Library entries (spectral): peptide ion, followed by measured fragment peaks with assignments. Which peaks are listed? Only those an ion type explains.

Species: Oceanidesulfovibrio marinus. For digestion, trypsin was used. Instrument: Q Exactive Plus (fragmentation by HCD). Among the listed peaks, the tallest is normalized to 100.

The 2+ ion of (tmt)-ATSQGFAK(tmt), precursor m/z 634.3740
230.170  100 tag ion
301.206  60 b1
376.275  49 y1
651.401  45 y4
625.369  38 prec-H2O 2+
967.540  36 y7
402.254  29 b2
617.345  27 b4
447.311  27 y2
273.212  26 a1
866.492  21 y6
821.435  20 b6
489.285  19 b3
892.472  16 b7
779.460  15 y5
674.363  14 b5
594.384  10 y3
793.438  10 a6
589.349  9 a4
374.260  8 a2
Probability correct: 99%

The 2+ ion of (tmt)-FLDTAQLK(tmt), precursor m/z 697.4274
230.170  100 tag ion
376.275  51 y1
605.349  42 b3
377.238  32 b1
349.243  29 a1
789.503  29 y5
489.359  17 y2
120.081  15 Imm-F
490.321  13 b2
1017.618  11 y7
905.489  10 b6
617.416  8 y3
904.531  8 y6
1018.585  7 b7
Probability correct: 99%

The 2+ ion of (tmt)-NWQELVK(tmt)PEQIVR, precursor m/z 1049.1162
1040.605  100 prec-NH3 2+
741.424  62 y6
175.119  49 y1
230.170  44 tag ion
344.212  42 b1
1356.801  32 b7
515.329  32 y4
1098.681  31 y7
787.392  28 b4
999.546  27 b6
900.477  22 b5
658.350  22 b3
530.292  20 b2
1040.113  19 prec-H2O 2+
1310.837  16 y9
1197.750  15 y8
962.054  12 b12 2+
1439.871  11 y10
1567.939  11 y11
877.513  10 y12 2+
655.920  10 y9 2+
1754.011  10 y12
1923.102  9 b12
502.297  9 a2
1582.894  8 b9
Probability correct: 99%

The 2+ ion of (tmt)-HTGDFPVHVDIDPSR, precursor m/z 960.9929
359.203  100 y3
640.325  27 b4
1562.780  20 b12
587.314  14 y5
230.170  13 tag ion
367.229  12 b1
1281.658  11 y11
175.119  9 y1
951.987  8 prec-H2O 2+
1334.669  8 b10
787.393  7 b5
1554.754  5 y14
1134.590  5 y10
468.277  4 b2
341.193  4 y3-H2O
339.234  3 a1
983.515  3 b7
342.176  3 y3-NH3
702.343  3 y6
1453.707  3 y13
938.469  3 y8
1120.571  3 b8
1219.642  2 b9
781.893  2 b12 2+
667.839  2 b10 2+
474.230  2 y4
801.413  2 y7
1544.778  1 b12-H2O
560.789  1 b8 2+
Probability correct: 99%

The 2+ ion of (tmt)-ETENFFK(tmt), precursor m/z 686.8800
230.170  100 tag ion
376.275  69 y1
359.212  64 b1
589.303  34 b3
523.344  33 y2
678.367  33 prec-NH3 2+
1014.546  32 y6
784.457  30 y4
703.343  24 b4
677.871  24 prec-H2O 2+
850.412  22 b5
331.218  20 a1
460.260  17 b2
670.415  15 y3
913.495  13 y5
120.081  10 Imm-F
561.308  10 a3
822.417  9 a5
Probability correct: 99%